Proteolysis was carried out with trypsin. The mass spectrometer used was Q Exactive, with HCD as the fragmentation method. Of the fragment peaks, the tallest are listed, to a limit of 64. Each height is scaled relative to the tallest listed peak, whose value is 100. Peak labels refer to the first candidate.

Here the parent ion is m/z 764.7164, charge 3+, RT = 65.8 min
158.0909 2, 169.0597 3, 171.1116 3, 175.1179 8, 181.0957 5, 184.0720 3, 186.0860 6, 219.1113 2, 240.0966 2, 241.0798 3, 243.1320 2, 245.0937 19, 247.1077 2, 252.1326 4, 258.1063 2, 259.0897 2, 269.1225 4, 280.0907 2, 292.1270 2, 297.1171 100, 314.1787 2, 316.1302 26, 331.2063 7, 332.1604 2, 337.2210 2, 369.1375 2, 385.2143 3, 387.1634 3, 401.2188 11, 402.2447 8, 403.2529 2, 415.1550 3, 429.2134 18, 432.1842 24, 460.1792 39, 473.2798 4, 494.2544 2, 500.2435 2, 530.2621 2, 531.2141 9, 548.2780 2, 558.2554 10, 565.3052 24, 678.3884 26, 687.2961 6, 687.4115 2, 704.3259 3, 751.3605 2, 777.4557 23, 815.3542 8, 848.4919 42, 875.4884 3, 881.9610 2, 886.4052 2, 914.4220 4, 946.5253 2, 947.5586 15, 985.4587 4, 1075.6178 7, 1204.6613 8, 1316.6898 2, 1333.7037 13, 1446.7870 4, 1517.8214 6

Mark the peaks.
175.1179: y1 +R
331.2063: y3 +GV
402.2447: y4 +A
565.3052: y5 +Y
678.3884: y6 +I
777.4557: y7 +V
848.4919: y8 +A
947.5586: y9 +V
1075.6178: y10 +Q
1204.6613: y11 +E
1333.7037: y12 +E
1446.7870: y13 +I
1517.8214: y14 +A
169.0597: b2 +(-17.03)-QG
297.1171: b3 +Q
460.1792: b4 +Y
531.2141: b5 +A
158.0909: y1-NH3
314.1787: y3-NH3
385.2143: y4-NH3
548.2780: y5-NH3
280.0907: b3-NH3
269.1225: a3
432.1842: a4
171.1116: internal VA
186.0860: internal GQ
240.0966: internal EQ-H2O
241.0798: internal EE-H2O
243.1320: internal IE
245.0937: internal PM(+15.99)
258.1063: internal EQ
259.0897: internal EE
292.1270: internal QY
316.1302: internal APM(+15.99)
332.1604: internal YAP
429.2134: internal PM(+15.99)AI
558.2554: internal PM(+15.99)AIE
687.2961: internal PM(+15.99)AIEE

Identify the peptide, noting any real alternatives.
1. (-17.03)-QGQYAPM(+15.99)AIEEQVAVIYAGVR	very strong

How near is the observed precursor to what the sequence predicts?
Theoretical m/z = 764.7158, thus error = +0.8 ppm.

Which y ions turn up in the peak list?
y1, y3, y4, y5, y6, y7, y8, y9, y10, y11, y12, y13 and y14.

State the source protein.
ATP synthase F(1) complex subunit alpha, mitochondrial (ATP5F1A, P80021), residues 473 to 493 (not unique: other genes encoding it, 5).

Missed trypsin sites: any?
None present.